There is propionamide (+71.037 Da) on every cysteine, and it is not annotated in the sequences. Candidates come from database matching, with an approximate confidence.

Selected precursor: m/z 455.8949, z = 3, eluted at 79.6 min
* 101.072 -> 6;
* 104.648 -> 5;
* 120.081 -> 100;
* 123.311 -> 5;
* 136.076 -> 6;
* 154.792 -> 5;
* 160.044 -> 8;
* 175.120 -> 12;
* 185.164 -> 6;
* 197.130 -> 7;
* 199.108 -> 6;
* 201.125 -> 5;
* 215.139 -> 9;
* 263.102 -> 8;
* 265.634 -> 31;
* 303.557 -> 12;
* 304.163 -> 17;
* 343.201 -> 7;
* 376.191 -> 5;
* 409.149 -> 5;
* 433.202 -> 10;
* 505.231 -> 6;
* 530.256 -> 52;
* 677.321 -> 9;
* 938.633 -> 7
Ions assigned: 175.120 [y_1]; 304.163 [y_2]; 433.202 [y_3]; 530.256 [y_4]; 265.634 [y_4 2+]; 677.321 [y_5]; 505.231 [b_4]; 215.139 [a_2]; 263.102 [int(FD)]; 376.191 [int(IFD)]; 120.081 [immonium F]
Candidate sequences: {"EIFDIAFPEER": "99%"}
Mods: none
Elemental formula: C63H92N14O20
Theoretical neutral mass: 1364.6612 Da
Precursor mass error: +1.2 ppm
Bond coverage: 6 of 10
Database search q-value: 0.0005
Protein match: Lon protease homolog, mitochondrial (LONP1, Q59HJ6)
Protein positions: 943-953
Organism: Bos taurus

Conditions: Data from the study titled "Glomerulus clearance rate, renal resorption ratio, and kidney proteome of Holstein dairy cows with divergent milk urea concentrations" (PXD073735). Sample from Bos taurus. Sample conditions: strain: German Holstein; material: kidney cortex and medulla; medium: total mixed ration, 15% crude protein. enzyme=trypsin. Data acquired on Q Exactive HF.